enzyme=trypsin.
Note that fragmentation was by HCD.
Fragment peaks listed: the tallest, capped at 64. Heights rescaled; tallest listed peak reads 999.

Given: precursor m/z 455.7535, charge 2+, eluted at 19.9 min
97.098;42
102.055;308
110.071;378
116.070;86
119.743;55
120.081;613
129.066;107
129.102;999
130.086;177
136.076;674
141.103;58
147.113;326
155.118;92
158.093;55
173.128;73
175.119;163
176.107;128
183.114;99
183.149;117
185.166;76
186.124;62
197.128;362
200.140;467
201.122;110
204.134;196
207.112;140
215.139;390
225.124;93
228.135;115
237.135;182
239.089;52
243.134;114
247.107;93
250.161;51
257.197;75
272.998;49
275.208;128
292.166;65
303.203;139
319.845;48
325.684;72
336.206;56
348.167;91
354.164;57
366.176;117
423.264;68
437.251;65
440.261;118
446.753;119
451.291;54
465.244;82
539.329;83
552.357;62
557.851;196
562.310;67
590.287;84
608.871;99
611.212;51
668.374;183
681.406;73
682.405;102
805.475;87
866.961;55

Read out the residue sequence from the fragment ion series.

The neutral mass of the precursor (m/z 455.7535, 2+) is 909.492 Da.

The y ladder begins at 19.018 (water plus a proton) and is read from the C-terminus:
y1 147.113: +128.095 = K
y2 204.134: +57.021 = G
y3 303.203: +99.069 = V
y4 440.261: +137.058 = H
y5 539.329: +99.068 = V
y6 668.374: +129.045 = E
Intact peptide (MH+) less the final y ion: 242.13 = a gap, perhaps E + L/I, or K + N

These singly charged ions give only part of the sequence: [242.13 Da]EVHVGK.

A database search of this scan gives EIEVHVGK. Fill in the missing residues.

242.13: EI, 242.127 by calculation
Whole peptide: calculated 909.492 Da, measured 909.492.

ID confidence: 99%
Peak annotations: 147.113 [y1], 204.134 [y2], 303.203 [y3], 440.261 [y4], 539.329 [y5], 668.374 [y6], 243.134 [b2], 129.102 [y1-18], 130.086 [y1-17], 186.124 [y2-18], 325.684 [y6-18^2], 225.124 [b2-18], 354.164 [b3-18], 102.055 [a1], 215.139 [a2], 446.753 [p-18^2], 348.167 [int EVH-18], 366.176 [int EVH], 465.244 [int EVHV], 110.071 [Imm-H]